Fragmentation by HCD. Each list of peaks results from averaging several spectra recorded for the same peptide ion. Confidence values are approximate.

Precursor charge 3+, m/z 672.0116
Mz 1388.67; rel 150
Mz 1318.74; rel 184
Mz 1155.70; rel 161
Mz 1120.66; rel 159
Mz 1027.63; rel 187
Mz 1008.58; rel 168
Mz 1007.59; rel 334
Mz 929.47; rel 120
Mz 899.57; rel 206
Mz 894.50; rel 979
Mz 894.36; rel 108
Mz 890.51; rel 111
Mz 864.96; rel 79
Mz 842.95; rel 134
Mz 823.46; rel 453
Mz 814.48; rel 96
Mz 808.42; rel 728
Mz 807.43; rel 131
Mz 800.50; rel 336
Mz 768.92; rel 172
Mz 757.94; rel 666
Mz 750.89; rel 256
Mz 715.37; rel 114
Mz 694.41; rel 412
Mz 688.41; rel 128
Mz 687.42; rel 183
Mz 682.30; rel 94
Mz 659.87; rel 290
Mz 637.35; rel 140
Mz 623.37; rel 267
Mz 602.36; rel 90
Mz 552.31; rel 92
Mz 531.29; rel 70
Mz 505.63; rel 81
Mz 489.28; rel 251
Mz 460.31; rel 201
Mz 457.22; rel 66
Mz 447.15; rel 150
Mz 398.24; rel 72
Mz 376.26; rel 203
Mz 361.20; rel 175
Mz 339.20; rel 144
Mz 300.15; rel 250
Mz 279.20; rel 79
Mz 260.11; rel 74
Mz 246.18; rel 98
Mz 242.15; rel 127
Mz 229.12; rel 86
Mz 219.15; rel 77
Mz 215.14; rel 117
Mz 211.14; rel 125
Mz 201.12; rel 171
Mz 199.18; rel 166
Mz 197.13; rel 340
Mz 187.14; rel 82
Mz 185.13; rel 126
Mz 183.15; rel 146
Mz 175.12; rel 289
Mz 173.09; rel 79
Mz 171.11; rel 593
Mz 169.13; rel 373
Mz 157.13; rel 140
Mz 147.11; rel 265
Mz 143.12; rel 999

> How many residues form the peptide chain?
It has 18 residues.

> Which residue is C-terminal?
K (lysine).

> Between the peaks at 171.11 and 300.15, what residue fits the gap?
Here the gap is 129.04, a match for glutamate (E) with its residue mass of 129.04.

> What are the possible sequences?
GIEYGDMQLIAEAYSLLK
Confidence: 0.99

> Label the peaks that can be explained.
143.12 a2
894.50 y8
171.11 b2
823.46 y7
694.41 y6
623.37 y5
147.11 y1
300.15 b3
460.31 y4
1120.66 y10
339.20 y6-NH3++
894.36 b8
552.31 y10-NH3++
187.14 y3++

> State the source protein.
6-phosphogluconate dehydrogenase, decarboxylating (gnd, P00350), residues 188 to 205.

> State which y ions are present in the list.
y1, y3, y4, y5, y6, y7, y8 and y10.